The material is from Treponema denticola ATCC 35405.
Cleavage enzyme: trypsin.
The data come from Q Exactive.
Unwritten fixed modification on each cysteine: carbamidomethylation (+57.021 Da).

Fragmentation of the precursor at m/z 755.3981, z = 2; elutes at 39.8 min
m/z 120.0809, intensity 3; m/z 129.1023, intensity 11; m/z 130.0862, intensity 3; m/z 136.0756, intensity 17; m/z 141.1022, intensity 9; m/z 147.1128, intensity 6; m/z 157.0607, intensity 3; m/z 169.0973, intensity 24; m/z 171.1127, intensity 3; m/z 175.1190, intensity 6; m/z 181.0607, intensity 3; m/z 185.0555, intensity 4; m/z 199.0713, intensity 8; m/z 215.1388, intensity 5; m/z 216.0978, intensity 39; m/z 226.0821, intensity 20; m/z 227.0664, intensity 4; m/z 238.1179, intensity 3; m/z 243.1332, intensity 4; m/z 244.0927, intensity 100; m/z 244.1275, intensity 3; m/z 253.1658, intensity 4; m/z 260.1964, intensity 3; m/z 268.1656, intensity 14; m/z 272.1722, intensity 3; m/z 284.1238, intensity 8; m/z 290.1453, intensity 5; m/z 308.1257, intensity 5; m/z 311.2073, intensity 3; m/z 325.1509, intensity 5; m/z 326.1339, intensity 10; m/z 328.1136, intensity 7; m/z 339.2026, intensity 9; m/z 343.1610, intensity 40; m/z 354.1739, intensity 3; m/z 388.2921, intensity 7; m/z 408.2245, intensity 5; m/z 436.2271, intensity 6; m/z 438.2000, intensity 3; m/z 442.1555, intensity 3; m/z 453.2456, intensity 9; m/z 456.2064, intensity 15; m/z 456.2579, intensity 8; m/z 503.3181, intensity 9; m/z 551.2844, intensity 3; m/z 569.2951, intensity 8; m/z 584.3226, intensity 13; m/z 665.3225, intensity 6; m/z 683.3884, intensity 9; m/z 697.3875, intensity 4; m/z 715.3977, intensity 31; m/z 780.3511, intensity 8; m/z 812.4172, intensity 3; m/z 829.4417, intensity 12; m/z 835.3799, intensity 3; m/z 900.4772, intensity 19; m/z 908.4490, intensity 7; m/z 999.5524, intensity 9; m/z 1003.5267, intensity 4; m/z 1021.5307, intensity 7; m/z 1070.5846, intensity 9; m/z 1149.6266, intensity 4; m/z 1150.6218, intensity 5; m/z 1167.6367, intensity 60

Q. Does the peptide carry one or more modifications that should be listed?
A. No, none.

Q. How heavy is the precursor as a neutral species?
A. 1508.782 Da, found by subtracting 1.00728 from the m/z and multiplying the difference by 2.

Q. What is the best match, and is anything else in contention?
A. NEVPAVANPDDKLK
Probability: 99%

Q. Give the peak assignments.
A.
ion	m/z
y1-H2O	129.1023
y1-NH3	130.0862
internal-PA-CO	141.1022
y1	147.1128
internal-PA	169.0973
internal-AV	171.1127
a2	216.0978
b2-H2O	226.0821
b2-NH3	227.0664
b2	244.0927
internal-DK	244.1275
y2	260.1964
internal-VPA	268.1656
b3-H2O	325.1509
b3-NH3	326.1339
internal-PDD	328.1136
internal-PAVA	339.2026
b3	343.1610
y3	388.2921
internal-NPDD	442.1555
internal-PAVAN	453.2456
internal-PDDK	456.2064
y4	503.3181
internal-PDDKL	569.2951
y11^2+	584.3226
y6-H2O	697.3875
y6	715.3977
y7-NH3	812.4172
y7	829.4417
y8	900.4772
y9	999.5524
y10	1070.5846
y11-H2O	1149.6266
y11-H2O M+1	1150.6218
y11	1167.6367

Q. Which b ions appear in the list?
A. b2 and b3.